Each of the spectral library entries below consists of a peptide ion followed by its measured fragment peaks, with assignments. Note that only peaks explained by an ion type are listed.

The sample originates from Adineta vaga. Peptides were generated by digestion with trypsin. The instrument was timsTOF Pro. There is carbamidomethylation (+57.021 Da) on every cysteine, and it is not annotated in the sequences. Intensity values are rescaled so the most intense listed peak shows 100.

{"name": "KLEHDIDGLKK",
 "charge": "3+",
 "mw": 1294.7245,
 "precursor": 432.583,
 "ms2": [[246.135,8,"b4-NH3^2"],[249.100,7,"internal EH-H2O"],[267.109,10,"internal EH"],[275.208,19,"y2"],[303.649,27,"b5-NH3^2"],[312.162,15,"b5^2"],[354.204,8,"b3-NH3"],[364.127,10,"internal EHD-H2O"],[371.230,12,"b3"],[380.194,14,"internal LEH"],[382.136,21,"internal EHD"],[401.168,8,"internal DIDG"],[417.705,8,"b7-NH3^2"],[426.219,7,"b7^2"],[426.911,25,"precursor-NH3^3"],[427.242,27,"precursor-NH3^3 iso1"],[445.315,44,"y4"],[446.219,10,"b8-NH3^2"],[454.256,8,"y8-H2O^2"],[463.261,43,"y8^2"],[481.205,17,"internal HDID"],[491.262,17,"b4-NH3"],[495.221,34,"internal LEHD"],[508.289,27,"b4"],[518.775,20,"y9-H2O^2"],[527.782,26,"y9^2"],[542.332,14,"y5-H2O"],[543.316,13,"y5-NH3"],[560.342,100,"y5"],[575.318,9,"b10^2"],[575.816,17,"y10-NH3^2"],[584.324,60,"y10^2"],[606.291,52,"b5-NH3"],[623.314,70,"b5"],[673.424,47,"y6"],[736.398,9,"b6"],[770.438,7,"y7-H2O"],[788.452,47,"y7"],[891.427,19,"b8-NH3"],[908.449,28,"b8"],[925.507,18,"y8"],[993.539,12,"a9"],[1004.508,8,"b9-NH3"],[1021.532,16,"b9"]]}
Match confidence: confident

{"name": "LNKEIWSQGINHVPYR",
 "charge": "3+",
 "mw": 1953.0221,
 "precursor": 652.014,
 "ms2": [[338.221,17,"b3-H2O"],[339.205,12,"b3-NH3"],[372.187,12,"internal NKE"],[435.235,84,"y3"],[467.266,11,"b4-H2O"],[478.266,23,"y8^2"],[485.272,47,"b4"],[533.776,14,"y9-NH3^2"],[534.307,44,"y4"],[542.287,11,"y9^2"],[576.305,92,"b10-H2O^2"],[581.331,15,"b5-NH3"],[585.805,46,"y10^2"],[598.358,35,"b5"],[614.321,75,"y15^3"],[646.014,36,"precursor-H2O^3"],[646.344,61,"precursor-NH3^3"],[670.336,23,"y11-NH3^2"],[671.353,48,"y5"],[678.843,96,"y11^2"],[710.870,10,"b12^2"],[735.384,68,"y12^2"],[760.405,17,"b13^2"],[784.433,16,"b6"],[785.407,51,"y6"],[791.402,10,"y13-NH3^2"],[791.899,16,"y13-NH3^2 iso1"],[799.910,75,"y13^2"],[800.408,100,"b14-NH3^2"],[863.955,72,"y14^2"],[871.466,11,"b7"],[920.979,22,"y15^2"],[955.514,22,"y8"],[1056.536,11,"b9"],[1170.607,12,"y10"]]}
Match confidence: confident